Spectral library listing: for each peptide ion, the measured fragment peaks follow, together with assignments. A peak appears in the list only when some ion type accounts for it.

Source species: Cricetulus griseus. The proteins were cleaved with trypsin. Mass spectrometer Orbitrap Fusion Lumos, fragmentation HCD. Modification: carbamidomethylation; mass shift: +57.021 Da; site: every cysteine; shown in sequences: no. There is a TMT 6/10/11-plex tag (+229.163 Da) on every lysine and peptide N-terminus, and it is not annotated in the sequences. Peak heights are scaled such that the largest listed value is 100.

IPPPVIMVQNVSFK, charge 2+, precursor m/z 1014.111
167.118 3 internal PP-CO
169.134 4 internal PV-CO
195.113 7 internal PP
197.128 13 internal PV
230.170 100 cleaved tag
294.181 15 internal PPV
310.213 14 internal PVI
315.259 50 a1
343.254 40 b1
376.276 18 y1
391.234 18 internal PPPV
407.265 19 internal PPVI
440.307 6 b2
504.319 14 internal PPPVI
523.344 13 y2
538.306 11 internal PPVIM
540.320 4 internal PVIMV
610.376 32 y3
635.357 10 internal PPPVIM
637.372 5 internal PPVIMV
709.445 15 y4
794.460 19 y12²⁺
823.487 20 y5
933.542 4 y6-H2O
934.517 8 y6-NH3
951.545 23 y6
1050.614 12 y7
1181.654 24 y8
1294.739 14 y9
1490.861 22 y11
1587.914 10 y12
1684.968 9 y13
P(correct): 99%

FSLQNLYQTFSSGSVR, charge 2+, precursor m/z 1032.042
136.076 11 imm(Y)
175.119 50 y1
230.170 100 cleaved tag
349.245 38 a1
377.239 44 b1
464.270 72 b2
549.360 16 a3
577.356 38 b3
705.416 26 b4
819.457 64 b5
840.423 31 y8
904.547 18 a6
932.542 29 b6
968.478 25 y9
1131.541 32 y10
1358.667 31 y12
1486.730 37 y13
1599.810 26 y14
1686.846 29 y15
P(correct): 99%

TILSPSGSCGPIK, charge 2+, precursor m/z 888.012
185.092 3 internal SP
230.170 100 cleaved tag
303.223 20 a1
329.146 3 internal SPSG
331.218 77 b1
376.276 57 y1
416.307 27 a2
426.291 10 b2-H2O
444.302 77 b2
529.391 11 a3
557.387 64 b3
586.413 29 y3
616.424 10 a4
626.408 11 b4-H2O
643.434 40 y4
644.418 47 b4
803.465 20 y5
828.504 4 b6
879.006 5 precursor-H2O²⁺
885.523 3 b7
890.497 11 y6
944.561 5 a8
947.519 17 y7
972.557 6 b8
1034.550 11 y8
1104.591 4 a9
1113.593 4 y9-H2O
1131.603 61 y9
1132.588 8 b9
1161.615 3 a10
1189.609 11 b10
1200.626 4 y10-H2O
1218.637 31 y10
1331.721 13 y11
1371.752 5 a12
1399.742 5 b12
1444.801 6 y12
P(correct): 99%

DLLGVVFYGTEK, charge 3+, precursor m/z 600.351
120.081 53 imm(F)
136.076 36 imm(Y)
230.170 63 cleaved tag
323.193 7 y4-H2O²⁺
345.198 9 b1
376.277 44 y1
430.287 6 a2
458.282 13 b2
487.309 20 y2-H2O
505.320 18 y2
543.371 6 a3
571.366 16 b3
606.367 15 y3
628.388 87 b4
645.378 13 y4-H2O
663.388 50 y4
699.461 23 a5
727.456 100 b5
798.530 4 a6
808.441 9 y5-H2O
826.452 19 y5
826.524 60 b6
945.597 4 a7
955.508 4 y6-H2O
973.520 7 y6
973.593 12 b7
P(correct): 99%

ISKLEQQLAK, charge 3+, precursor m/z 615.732
230.170 100 cleaved tag
315.260 19 a1
343.255 20 b1
376.277 36 y1
394.276 13 b3²⁺
430.287 8 b2
447.313 41 y2
450.818 8 b4²⁺
515.340 33 b5²⁺
560.397 24 y3
579.369 20 b6²⁺
610.057 11 precursor-NH3³⁺
643.398 34 b7²⁺
671.430 6 y4-NH3
688.456 13 y4
699.940 11 b8²⁺
735.459 6 b9²⁺
751.970 18 y9²⁺
799.489 6 y5-NH3
816.515 14 y5
945.558 13 y6
1029.671 6 b5
1058.640 8 y7
P(correct): 99%

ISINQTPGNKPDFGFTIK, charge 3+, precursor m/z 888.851
120.081 3 imm(F)
173.128 2 internal SI-CO
201.123 2 internal SI
213.087 3 internal PD
230.170 100 cleaved tag
243.109 5 internal NQ
269.125 2 internal PGN
315.260 18 a1
343.255 23 b1
344.157 2 internal NQT
376.277 27 y1
402.292 4 a2
412.276 4 b2-H2O
430.286 25 b2
489.361 10 y2
515.376 6 a3
525.361 3 b3-H2O
543.371 10 b3
590.408 10 y3
626.383 7 internal PGNK
629.419 2 a4
657.414 15 b4
737.476 4 y4
756.454 6 b10²⁺
757.477 6 a5
785.473 18 b5
794.499 9 y5
838.463 10 internal PGNKPD
841.494 2 y11²⁺
858.525 6 a6
862.491 8 b12²⁺
868.509 3 b6-H2O
886.521 16 b6
941.566 19 y6
1040.595 2 b8
1056.593 3 y7
1135.635 2 y8-H2O
1153.646 24 y8
1779.024 3 y12
P(correct): 99%